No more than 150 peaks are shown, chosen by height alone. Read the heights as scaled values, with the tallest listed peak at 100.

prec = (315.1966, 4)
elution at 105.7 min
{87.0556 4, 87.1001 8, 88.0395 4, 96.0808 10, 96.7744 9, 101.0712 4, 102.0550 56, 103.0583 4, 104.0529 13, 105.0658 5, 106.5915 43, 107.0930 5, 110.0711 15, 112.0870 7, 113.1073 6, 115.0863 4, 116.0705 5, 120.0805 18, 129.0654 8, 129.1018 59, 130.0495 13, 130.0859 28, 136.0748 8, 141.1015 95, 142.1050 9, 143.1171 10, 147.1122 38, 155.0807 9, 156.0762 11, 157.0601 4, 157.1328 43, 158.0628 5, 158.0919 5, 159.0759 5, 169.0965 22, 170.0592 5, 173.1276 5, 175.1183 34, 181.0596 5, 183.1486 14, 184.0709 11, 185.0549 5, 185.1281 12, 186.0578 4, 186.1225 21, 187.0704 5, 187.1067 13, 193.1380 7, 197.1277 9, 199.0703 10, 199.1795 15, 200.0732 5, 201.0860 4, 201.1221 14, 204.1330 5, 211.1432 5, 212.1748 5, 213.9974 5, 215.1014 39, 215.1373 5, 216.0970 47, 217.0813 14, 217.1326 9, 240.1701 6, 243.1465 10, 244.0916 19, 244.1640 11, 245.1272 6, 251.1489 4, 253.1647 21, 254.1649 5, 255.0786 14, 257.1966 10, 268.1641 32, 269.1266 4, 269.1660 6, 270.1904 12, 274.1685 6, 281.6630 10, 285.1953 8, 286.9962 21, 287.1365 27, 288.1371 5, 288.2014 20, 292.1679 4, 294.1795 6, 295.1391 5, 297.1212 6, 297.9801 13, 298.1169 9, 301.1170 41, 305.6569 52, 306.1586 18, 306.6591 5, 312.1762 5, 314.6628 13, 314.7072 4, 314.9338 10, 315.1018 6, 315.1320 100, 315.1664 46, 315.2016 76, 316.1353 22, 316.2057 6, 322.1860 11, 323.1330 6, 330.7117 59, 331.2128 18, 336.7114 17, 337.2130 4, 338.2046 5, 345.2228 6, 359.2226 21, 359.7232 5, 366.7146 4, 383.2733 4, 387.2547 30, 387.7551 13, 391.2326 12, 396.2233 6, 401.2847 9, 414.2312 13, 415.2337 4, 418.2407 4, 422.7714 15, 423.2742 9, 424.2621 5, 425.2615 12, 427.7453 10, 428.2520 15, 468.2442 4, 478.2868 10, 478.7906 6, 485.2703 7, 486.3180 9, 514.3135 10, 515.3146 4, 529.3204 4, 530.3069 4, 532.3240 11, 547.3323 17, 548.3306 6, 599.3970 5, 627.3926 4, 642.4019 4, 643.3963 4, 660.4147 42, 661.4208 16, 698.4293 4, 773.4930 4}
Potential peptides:
1. [Carbamidomethyl]-KVEAIIRPFK - low, 55%
2. K[Carbamidomethyl]VEAIIRPFK - very low, 30%
The doubt is over which residue is modified.
Matched peaks for the first candidate: y1-H2O 129.1018, y5^2+ 330.7117, Imm-E 102.0550, y5 660.4147, y1 147.1122, b2-NH3 268.1641, y6^2+ 387.2547, y1-NH3 130.0859, b1 186.1225, y5^2+ M+1 331.2128, Imm-F 120.0805, y4 547.3323, y5 M+1 661.4208, y7^2+ 422.7714, y6^2+ M+1 387.7551, b3 414.2312, y3 391.2326, a2 257.1966, internal IRPF 514.3135, y8-H2O^2+ 478.2868, y7^2+ M+1 423.2742, Imm-R-NH3 112.0870, b4 485.2703, y8-H2O^2+ M+1 478.7906, b3-H2O 396.2233, y4^2+ 274.1685, y4 M+1 548.3306, y2 294.1795, b2-NH3 M+1 269.1660, Imm-E M+1 103.0583, y4-H2O 529.3204, internal IRPF M+1 515.3146, y6 773.4930, y4-NH3 530.3069, b4-NH3 468.2442, y5-NH3 643.3963, b3 M+1 415.2337, internal IIR 383.2733

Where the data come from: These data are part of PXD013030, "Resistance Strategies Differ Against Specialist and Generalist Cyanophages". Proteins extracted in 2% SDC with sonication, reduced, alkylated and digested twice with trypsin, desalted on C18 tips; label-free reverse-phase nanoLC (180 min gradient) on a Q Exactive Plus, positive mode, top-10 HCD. Conditions of this sample: organism: Synechococcus; treatment: cyanophage infection. Cleavage enzyme: trypsin. Spectra were acquired by HCD fragmentation.